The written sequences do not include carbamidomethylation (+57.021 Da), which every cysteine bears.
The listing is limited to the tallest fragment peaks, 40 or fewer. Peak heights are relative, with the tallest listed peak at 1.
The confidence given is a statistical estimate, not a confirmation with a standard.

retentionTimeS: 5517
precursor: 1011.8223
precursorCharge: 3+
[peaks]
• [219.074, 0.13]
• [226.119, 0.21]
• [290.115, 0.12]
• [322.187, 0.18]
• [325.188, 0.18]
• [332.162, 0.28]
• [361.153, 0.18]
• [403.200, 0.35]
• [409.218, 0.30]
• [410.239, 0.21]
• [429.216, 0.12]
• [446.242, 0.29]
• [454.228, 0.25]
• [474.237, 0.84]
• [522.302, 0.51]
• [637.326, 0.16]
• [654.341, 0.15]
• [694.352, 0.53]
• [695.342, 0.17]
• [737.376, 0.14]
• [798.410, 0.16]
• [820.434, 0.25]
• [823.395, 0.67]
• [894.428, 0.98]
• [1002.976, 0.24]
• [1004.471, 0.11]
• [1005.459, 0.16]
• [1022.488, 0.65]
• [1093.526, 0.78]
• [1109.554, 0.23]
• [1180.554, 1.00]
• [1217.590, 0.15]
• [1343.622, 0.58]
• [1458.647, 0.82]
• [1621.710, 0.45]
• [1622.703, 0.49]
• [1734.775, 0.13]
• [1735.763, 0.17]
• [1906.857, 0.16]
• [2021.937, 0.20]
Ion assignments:
mz,ion
322.187,y2
409.218,y3
522.302,y4
637.326,y5
694.352,y6
823.395,y7
894.428,y8
1022.488,y9
1093.526,y10
1180.554,y11
1343.622,y12
1458.647,y13
1621.710,y14
1734.775,y15
332.162,b3
403.200,b4
474.237,b5
798.410,b8
1004.471,y9-H2O
1005.459,y9-NH3
410.239,b5-CH4SO
1109.554,b11-H2O
446.242,a5
226.119,int. PQ
290.115,int. M(+15.99)AA
325.188,int. PQV
454.228,int. PQVE
654.341,int. PQVETV
1622.703,y14 iso1
Top hit: ALM(+15.99)AAPQVETVTALYDYSAQAEGDLSFR
Estimated probability: 0.99
PTMs: oxidation on M3; Formula: C133H205N33O46S; Calculated monoisotopic mass: 3032.4437 Da; Cleavages seen: 18 of 27; Species: Sordaria macrospora

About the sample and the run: The sample comes from Sordaria macrospora. Conditions of this sample: strain: R19027 (wild type); genotype: wild type; genome: PRJNA391581; material: mycelium; time: 7 days; medium: BMM liquid medium; method: trypsin digestion, pH 8. Digest: trypsin.